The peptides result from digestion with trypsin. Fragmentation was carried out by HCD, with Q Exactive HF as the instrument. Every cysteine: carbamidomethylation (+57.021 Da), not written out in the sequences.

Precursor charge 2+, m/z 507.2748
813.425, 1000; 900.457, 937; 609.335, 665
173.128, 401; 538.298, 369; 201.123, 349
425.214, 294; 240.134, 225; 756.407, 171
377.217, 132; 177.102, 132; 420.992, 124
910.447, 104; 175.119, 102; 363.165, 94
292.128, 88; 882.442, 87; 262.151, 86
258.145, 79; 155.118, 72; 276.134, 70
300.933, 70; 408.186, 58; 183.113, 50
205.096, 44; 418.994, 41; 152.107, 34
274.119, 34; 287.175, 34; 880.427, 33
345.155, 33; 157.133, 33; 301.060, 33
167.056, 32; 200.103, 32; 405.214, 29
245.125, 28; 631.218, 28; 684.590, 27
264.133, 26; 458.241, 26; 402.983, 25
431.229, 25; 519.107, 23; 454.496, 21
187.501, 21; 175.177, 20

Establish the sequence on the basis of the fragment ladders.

With a charge of 2+, the precursor at m/z 507.2748 amounts to 1012.535 Da as a neutral molecule.

The y series goes from the C-terminus, and its starting value is water plus a proton (19.018):
y1 175.119: +156.101 = R
y2 262.151: +87.032 = S
y3 425.214: +163.063 = Y
y4 538.298: +113.084 = L/I
y5 609.335: +71.037 = A
y6 756.407: +147.072 = F
y7 813.425: +57.018 = G
y8 900.457: +87.032 = S
From the final y ion to the full peptide (MH+): 113.09 = L/I

b ions: N-terminus first, starting mass one proton (1.007):
b2 201.123: +200.116 = a gap (could be L/I + S, or T + V, in either order)
b3 258.145: +57.022 = G
b4 405.214: +147.069 = F

Peptide match LSGFALYSR; calc. mass 1012.534 Da. The masses do not tell L from I, so that choice is not read from the ladders.

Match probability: 99%
Ion assignments: a(2) (173.128) | y(1) (175.119) | int. GF-CO (177.102) | b(2)-H2O (183.113) | b(2) (201.123) | int. GF (205.096) | b(3)-H2O (240.134) | y(2)-NH3 (245.125) | b(3) (258.145) | y(2) (262.151) | int. SGF-H2O (274.119) | int. GFA (276.134) | int. SGF (292.128) | int. SGFA (363.165) | a(4) (377.217) | b(4) (405.214) | y(3)-NH3 (408.186) | y(3) (425.214) | b(5)-H2O (458.241) | y(4) (538.298) | y(5) (609.335) | y(6) (756.407) | y(7) (813.425) | y(8)-H2O (882.442) | y(8) (900.457)